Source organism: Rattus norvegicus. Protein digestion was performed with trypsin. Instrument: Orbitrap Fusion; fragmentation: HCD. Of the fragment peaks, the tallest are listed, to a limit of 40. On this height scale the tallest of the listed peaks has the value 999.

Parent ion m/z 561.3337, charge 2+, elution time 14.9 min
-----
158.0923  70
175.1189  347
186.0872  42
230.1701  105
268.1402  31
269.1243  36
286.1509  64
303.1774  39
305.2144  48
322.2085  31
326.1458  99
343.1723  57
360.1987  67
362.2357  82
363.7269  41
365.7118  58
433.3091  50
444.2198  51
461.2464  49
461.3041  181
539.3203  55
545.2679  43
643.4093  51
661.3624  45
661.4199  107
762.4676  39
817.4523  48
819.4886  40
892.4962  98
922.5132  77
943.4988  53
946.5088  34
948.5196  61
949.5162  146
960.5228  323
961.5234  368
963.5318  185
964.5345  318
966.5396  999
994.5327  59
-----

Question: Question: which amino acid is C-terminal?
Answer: Arginine, written R.

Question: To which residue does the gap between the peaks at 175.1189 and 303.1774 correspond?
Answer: The match is glutamine (Q): gap 128.0585, residue mass 128.0586.

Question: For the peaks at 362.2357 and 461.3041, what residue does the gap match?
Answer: With a residue mass of 99.0684, valine (V) matches the gap of 99.0684.

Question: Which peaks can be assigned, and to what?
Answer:
158.0923 y1-NH3
175.1189 y1
286.1509 y2-NH3
303.1774 y2
305.2144 whole tag
343.1723 y3-NH3
360.1987 y3
362.2357 b1
433.3091 a2
444.2198 y4-NH3
461.2464 y4
461.3041 b2
545.2679 y5-NH3
643.4093 b4-H2O
661.3624 y6
661.4199 b4
762.4676 b5
819.4886 b6

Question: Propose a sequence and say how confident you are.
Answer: (tmtpro)-GVVTTGQR
Estimated probability: 99%

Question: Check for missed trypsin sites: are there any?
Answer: Zero.

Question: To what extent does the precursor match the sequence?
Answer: Compared with the calculated m/z (561.3335), the error amounts to +0.3 ppm.